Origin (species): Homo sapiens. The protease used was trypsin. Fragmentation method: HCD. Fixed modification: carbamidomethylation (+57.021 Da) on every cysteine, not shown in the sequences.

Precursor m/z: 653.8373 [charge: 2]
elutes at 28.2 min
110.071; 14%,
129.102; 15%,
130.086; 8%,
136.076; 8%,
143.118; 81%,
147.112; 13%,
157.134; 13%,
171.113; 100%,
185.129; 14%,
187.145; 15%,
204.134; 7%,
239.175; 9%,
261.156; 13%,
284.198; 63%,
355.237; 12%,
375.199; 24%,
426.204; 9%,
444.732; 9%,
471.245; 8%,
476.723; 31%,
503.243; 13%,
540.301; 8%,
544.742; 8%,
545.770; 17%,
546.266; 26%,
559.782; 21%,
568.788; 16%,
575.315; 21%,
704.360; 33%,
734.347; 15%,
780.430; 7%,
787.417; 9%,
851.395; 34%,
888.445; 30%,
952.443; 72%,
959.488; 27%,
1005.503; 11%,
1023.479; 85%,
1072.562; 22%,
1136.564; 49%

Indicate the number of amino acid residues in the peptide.
Number of residues: 13.

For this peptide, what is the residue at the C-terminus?
The residue is lysine (K).

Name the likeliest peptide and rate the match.
- AVLATM(ox)ESLNGGK, secure

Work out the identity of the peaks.
m/z 171.113: b2
m/z 1023.479: y10
m/z 143.118: a2
m/z 952.443: y9
m/z 284.198: b3
m/z 1136.564: y11
m/z 851.395: y8
m/z 704.360: y7
m/z 476.723: y9^2+
m/z 888.445: y9-CH4SO
m/z 375.199: y4
m/z 1072.562: y11-CH4SO
m/z 559.782: y11-H2O^2+
m/z 575.315: y6
m/z 568.788: y11^2+
m/z 129.102: y1-H2O
m/z 185.129: LA internal
m/z 503.243: y10-H2O^2+
m/z 261.156: y3
m/z 157.134: LA-CO internal
m/z 147.112: y1
m/z 355.237: b4
m/z 426.204: y8^2+
m/z 130.086: y1-NH3
m/z 204.134: y2

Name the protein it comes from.
Retinal dehydrogenase 2 (ALDH1A2, O94788), residues 118 to 130.

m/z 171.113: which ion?
The peak at m/z 171.113 comes from b2, that is, the first 2 residues (AV), charge 1+.

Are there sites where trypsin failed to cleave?
No site was missed.

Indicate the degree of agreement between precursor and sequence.
Calc. m/z 653.8372, error +0.1 ppm.